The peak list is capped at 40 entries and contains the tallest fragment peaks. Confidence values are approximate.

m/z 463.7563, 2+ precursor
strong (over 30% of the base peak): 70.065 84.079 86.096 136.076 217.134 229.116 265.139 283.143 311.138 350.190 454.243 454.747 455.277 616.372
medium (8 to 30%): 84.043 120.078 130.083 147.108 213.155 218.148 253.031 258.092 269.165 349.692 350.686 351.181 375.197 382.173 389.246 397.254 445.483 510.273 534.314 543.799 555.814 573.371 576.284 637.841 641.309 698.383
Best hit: no peptide assigned

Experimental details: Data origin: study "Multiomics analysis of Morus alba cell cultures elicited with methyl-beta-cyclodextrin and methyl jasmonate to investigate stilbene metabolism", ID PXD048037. The biological material was derived from Morus alba. The sample: material: suspension culture cells; extract: total protein, phenol extraction, tryptic digest. Proteolysis was carried out with trypsin. Fragmentation was carried out by CID, with 6550 iFunnel Q-TOF LC/MS as the instrument.